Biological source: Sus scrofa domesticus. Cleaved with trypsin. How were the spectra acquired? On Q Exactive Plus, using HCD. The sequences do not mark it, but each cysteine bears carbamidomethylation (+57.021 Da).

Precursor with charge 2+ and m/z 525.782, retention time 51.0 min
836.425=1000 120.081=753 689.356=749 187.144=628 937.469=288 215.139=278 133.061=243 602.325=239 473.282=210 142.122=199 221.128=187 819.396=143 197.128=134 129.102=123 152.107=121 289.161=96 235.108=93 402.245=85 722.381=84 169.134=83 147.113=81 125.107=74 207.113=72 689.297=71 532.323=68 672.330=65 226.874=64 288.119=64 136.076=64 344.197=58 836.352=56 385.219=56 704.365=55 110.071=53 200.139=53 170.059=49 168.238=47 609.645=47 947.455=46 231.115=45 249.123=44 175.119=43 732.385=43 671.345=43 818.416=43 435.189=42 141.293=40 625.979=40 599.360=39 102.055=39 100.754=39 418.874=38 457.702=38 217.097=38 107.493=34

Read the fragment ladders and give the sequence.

For precursor m/z 525.782 and charge 2+: neutral mass 1049.549 Da.

y series, reading in from the C-terminus, initial value water plus a proton (19.018):
y1 133.061: +114.043 = N
y2 289.161: +156.100 = R
y3 402.245: +113.084 = L/I
y4 473.282: +71.037 = A
y5 602.325: +129.043 = E
y6 689.356: +87.031 = S
y7 836.425: +147.069 = F
y8 937.469: +101.044 = T
MH+ minus the last y ion: 113.09 = L/I

The matching peptide is LTFSEAIRN; 1049.551 Da is its calculated mass. These steps cannot tell L from I.

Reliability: almost certain, 99%
Peak assignments: 102.055 = imm(E), 120.081 = imm(F), 133.061 = y1, 187.144 = a2, 197.128 = b2-H2O, 207.113 = int(FS-CO), 215.139 = b2, 217.097 = int(FS-H2O), 221.128 = int(TF-CO), 231.115 = int(TF-H2O), 235.108 = int(FS), 249.123 = int(TF), 288.119 = int(SEA), 289.161 = y2, 344.197 = b3-H2O, 385.219 = y3-NH3, 402.245 = y3, 435.189 = int(FSEA), 473.282 = y4, 602.325 = y5, 671.345 = y6-H2O, 672.330 = y6-NH3, 689.356 = y6, 818.416 = y7-H2O, 819.396 = y7-NH3, 836.425 = y7, 937.469 = y8